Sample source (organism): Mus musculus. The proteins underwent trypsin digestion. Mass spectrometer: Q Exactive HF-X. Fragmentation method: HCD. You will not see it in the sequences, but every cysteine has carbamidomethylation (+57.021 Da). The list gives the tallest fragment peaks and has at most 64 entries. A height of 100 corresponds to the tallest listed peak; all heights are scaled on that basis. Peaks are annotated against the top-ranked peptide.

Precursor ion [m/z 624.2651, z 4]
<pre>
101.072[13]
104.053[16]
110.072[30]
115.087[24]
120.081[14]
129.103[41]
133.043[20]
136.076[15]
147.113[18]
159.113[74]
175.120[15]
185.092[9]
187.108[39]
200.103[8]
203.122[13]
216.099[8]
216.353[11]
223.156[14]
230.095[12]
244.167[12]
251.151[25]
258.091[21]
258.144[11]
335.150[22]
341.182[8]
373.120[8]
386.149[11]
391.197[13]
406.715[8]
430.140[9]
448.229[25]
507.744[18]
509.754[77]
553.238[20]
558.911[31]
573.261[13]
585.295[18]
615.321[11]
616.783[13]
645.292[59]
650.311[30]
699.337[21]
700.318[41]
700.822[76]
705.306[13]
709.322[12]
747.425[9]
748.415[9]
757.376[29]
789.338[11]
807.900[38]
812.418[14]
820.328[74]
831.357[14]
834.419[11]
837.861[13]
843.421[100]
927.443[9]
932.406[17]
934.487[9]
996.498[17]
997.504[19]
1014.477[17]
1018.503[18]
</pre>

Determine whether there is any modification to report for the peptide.
No.

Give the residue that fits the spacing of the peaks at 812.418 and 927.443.
With a residue mass of 115.027, aspartate (D) matches the gap of 115.025.

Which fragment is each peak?
y1 = 175.120 | y2 = 335.150 | y3 = 448.229 | y4 = 585.295 | y5 = 699.337 | y6 = 812.418 | y6++ = 406.715 | y7 = 927.443 | y8 = 1014.477 | y8++ = 507.744 | y9++ = 573.261 | y10++ = 616.783 | y11++ = 645.292 | y12++ = 709.322 | y13++ = 789.338 | y14++ = 837.861 | y14+++ = 558.911 | b3 = 391.197 | b6 = 705.306 | b7 = 820.328 | y12-H2O++ = 700.318 | b4-NH3++ = 216.099 | internal PCD = 373.120 | internal PCQ = 386.149 | internal DGPC = 430.140 | Q immonium = 101.072 | M immonium = 104.053 | H immonium = 110.072 | F immonium = 120.081 | C(cam) immonium = 133.043

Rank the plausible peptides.
KFDGPCDPCQGSMSDLNHICR [0.99]

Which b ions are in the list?
b3, b6 and b7.

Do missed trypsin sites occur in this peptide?
Cleavage did not occur after K1; the total is 1.

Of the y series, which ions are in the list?
y1, y2, y3, y4, y5, y6, y7, y8, y9, y10, y11, y12, y13 and y14.

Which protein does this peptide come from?
Agrin (Agrn, A2ASQ1), residues 207 to 227.